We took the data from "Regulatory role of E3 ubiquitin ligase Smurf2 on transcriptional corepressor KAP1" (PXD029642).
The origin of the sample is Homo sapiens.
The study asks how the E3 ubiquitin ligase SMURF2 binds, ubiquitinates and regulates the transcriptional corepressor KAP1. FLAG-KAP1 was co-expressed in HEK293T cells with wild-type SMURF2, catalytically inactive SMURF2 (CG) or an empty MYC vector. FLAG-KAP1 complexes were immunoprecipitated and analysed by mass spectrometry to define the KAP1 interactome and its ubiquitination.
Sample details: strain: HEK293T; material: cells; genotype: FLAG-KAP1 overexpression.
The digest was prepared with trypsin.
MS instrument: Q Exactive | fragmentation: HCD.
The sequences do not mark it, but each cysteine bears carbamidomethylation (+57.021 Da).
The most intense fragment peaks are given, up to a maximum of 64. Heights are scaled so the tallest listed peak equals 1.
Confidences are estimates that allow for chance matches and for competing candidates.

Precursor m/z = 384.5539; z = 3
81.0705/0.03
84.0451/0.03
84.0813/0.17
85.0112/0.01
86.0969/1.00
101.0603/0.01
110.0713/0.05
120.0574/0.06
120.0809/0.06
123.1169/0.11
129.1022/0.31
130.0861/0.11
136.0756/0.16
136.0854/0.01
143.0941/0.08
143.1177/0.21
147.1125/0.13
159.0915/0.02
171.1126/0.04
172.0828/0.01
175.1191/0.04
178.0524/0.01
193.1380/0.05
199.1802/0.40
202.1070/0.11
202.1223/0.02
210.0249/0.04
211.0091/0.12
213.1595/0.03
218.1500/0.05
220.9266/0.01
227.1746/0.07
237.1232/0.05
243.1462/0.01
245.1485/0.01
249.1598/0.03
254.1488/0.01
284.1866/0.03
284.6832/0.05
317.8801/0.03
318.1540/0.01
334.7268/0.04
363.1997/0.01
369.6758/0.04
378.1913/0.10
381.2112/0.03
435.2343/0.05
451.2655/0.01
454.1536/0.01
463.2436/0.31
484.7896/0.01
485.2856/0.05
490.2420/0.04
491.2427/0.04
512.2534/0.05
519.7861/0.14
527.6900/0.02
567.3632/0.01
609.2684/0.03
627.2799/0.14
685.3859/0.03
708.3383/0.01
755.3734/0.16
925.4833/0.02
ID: LIGIKDMYAK (almost certain, 99%)
Modifications: none
Chemical formula: C53H90N12O14S
Explained intensity: 71%
Protein match: Small ribosomal subunit protein uS5m (MRPS5, P82675)
Species: Homo sapiens
Measured neutral mass: 1150.640 Da
Fragment assignments: 84.0813: K-NH3 immonium, 86.0969: L/I immonium, 129.1022: y(1)-H2O, 130.0861: y(1)-NH3, 136.0756: Y immonium, 143.1177: internal IG-CO, 147.1125: y(1), 171.1126: internal IG, 199.1802: a(2), 218.1500: y(2), 227.1746: b(2), 363.1997: y(3)-H2O, 369.6758: y(6)-NH3(2+), 378.1913: y(6)(2+), 381.2112: y(3), 463.2436: y(8)(2+), 512.2534: y(4), 519.7861: y(9)(2+), 609.2684: y(5)-H2O, 627.2799: y(5), 755.3734: y(6), 925.4833: y(8)